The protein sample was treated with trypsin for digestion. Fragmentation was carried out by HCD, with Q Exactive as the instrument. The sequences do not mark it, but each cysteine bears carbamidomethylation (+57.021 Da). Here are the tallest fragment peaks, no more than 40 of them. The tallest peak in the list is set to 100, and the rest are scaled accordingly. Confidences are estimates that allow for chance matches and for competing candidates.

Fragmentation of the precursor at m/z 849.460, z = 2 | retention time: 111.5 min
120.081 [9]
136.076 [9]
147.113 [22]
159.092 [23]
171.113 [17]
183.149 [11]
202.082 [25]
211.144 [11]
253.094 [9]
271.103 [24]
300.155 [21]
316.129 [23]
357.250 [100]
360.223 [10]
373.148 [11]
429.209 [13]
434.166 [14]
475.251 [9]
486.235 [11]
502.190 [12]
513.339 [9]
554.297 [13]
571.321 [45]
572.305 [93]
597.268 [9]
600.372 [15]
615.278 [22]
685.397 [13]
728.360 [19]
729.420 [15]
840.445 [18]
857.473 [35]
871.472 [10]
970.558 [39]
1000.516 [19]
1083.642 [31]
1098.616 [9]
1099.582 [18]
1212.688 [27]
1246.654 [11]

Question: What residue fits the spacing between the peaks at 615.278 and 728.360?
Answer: A residue mass of 113.084, that of leucine or isoleucine (L/I), matches the observed gap of 113.082.

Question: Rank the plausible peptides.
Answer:
  IGEWELIQESGVPLK (confident, 99%)

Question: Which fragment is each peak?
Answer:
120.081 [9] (n/a)
136.076 [9] (n/a)
147.113 [22] (y1)
159.092 [23] (imm(W))
171.113 [17] (b2)
183.149 [11] (int(PL-CO))
202.082 [25] (n/a)
211.144 [11] (int(PL))
253.094 [9] (n/a)
271.103 [24] (n/a)
300.155 [21] (b3)
316.129 [23] (int(EW))
357.250 [100] (y3)
360.223 [10] (n/a)
373.148 [11] (int(GEW))
429.209 [13] (n/a)
434.166 [14] (n/a)
475.251 [9] (n/a)
486.235 [11] (b4)
502.190 [12] (int(GEWE))
513.339 [9] (y5)
554.297 [13] (n/a)
571.321 [45] (n/a)
572.305 [93] (n/a)
597.268 [9] (b5-H2O)
600.372 [15] (y6)
615.278 [22] (b5)
685.397 [13] (n/a)
728.360 [19] (b6)
729.420 [15] (y7)
840.445 [18] (n/a)
857.473 [35] (y8)
871.472 [10] (n/a)
970.558 [39] (y9)
1000.516 [19] (n/a)
1083.642 [31] (y10)
1098.616 [9] (n/a)
1099.582 [18] (n/a)
1212.688 [27] (y11)
1246.654 [11] (n/a)

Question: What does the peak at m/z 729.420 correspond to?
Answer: The signal at m/z 729.420 is annotated y7: the last 7 residues (ESGVPLK), charge 1+.

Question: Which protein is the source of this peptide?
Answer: Ubiquitin carboxyl-terminal hydrolase 5 (Usp5, P56399), residues 304 to 318.

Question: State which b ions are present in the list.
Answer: b2, b3, b4, b5 and b6.

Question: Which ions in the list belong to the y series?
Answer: y1, y3, y5, y6, y7, y8, y9, y10 and y11.